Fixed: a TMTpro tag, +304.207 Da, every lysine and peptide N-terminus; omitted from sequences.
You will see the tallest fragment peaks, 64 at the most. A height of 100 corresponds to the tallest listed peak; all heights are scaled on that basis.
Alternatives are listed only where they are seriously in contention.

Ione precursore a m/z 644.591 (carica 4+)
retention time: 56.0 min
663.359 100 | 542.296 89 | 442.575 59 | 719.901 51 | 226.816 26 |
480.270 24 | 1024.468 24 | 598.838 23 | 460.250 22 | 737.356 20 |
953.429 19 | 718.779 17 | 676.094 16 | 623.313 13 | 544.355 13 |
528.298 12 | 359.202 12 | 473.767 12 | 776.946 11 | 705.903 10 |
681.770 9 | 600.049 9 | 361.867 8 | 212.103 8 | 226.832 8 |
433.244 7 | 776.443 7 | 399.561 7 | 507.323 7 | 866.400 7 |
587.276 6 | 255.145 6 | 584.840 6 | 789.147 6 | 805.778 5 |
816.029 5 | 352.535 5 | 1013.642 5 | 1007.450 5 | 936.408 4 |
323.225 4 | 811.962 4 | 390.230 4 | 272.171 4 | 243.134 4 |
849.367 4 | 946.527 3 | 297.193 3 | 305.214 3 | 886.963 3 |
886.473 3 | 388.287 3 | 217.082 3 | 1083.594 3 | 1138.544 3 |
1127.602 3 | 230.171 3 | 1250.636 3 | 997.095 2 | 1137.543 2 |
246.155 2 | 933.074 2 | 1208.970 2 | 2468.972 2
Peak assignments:
mz,ion
272.17,y2 +PR
359.20,y3 +S
460.25,y4 +T
623.31,y5 +Y
737.36,y6 +N
866.40,y7 +E
953.43,y8 +S
1024.47,y9 +A
1137.54,y10 +I
1250.64,y11 +L
946.53,b5
473.77,b5^2+
1083.59,b6 +H
542.30,b6^2+
361.87,b6^3+
598.84,b7^2+ +I
399.56,b7^3+
663.36,b8^2+ +E
442.58,b8^3+
719.90,b9^2+ +L
480.27,b9^3+
776.44,b10^2+ +I
811.96,b11^2+ +A
255.15,y2-NH3
849.37,y7-NH3
936.41,y8-NH3
1007.45,y9-NH3
217.08,int. SE
243.13,int. IE
305.21,tag ion
776.95,b10^2+ isotope
1138.54,y10 isotope
Leading candidate: VRQEEHIELIASENYTSPR
P(correct): 99%
Mods: only the fixed ones; Theoretical neutral mass: 2574.3363 Da; Share of listed intensity explained: 72%; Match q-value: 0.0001; Order not shown by the fragments: V1-E5, P18-R19

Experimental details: Peptides were generated by digestion with trypsin. Note that the instrument was Orbitrap Fusion Lumos.